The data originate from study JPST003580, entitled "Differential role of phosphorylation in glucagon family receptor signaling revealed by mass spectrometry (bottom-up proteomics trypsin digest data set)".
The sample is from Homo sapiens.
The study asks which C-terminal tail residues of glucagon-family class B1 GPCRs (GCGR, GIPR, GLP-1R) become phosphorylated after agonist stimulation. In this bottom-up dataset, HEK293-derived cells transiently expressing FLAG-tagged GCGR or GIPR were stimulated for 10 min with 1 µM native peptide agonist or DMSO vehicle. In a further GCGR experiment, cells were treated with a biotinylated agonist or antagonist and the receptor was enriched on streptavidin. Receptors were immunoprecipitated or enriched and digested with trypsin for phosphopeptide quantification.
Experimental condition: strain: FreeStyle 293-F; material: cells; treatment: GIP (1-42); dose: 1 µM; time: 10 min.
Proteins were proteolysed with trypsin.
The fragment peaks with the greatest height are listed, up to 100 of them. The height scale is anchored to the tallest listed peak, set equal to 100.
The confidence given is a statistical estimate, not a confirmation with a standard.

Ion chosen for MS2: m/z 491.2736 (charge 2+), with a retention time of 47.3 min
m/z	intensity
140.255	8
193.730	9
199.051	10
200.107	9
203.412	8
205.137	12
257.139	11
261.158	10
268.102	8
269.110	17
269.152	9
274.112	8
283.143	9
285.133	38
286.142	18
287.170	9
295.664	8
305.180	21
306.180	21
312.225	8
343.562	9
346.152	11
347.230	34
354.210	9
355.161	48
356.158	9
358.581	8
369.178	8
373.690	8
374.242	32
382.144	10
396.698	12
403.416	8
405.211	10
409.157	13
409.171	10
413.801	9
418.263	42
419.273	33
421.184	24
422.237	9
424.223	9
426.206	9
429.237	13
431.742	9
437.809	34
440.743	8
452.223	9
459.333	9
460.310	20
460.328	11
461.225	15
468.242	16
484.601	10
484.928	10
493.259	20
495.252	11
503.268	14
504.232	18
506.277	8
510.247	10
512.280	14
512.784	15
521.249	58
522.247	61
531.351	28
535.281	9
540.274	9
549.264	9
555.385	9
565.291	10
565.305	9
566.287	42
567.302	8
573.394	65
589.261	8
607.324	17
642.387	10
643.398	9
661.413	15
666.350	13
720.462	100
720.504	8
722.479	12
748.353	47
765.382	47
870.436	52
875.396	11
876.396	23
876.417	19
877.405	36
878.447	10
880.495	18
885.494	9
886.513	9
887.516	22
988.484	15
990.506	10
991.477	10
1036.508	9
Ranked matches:
- TC(cam)FIILSK [0.99]
Elemental formula: C45H76N10O12S
Monoisotopic mass: 980.5365 Da
Precursor mass error: -3.9 ppm
Share of listed intensity explained: 20%
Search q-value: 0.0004
Organism: Homo sapiens
Neutral mass: 980.533 Da
Order not fixed by the main ion series: L6-K8
Peak identities:
347.230,y3
409.157,b3
431.742,y7-H2O^2
460.310,y4
504.232,b4-H2O
522.247,b4
555.385,y5-H2O
573.394,y5
720.462,y6
880.495,y7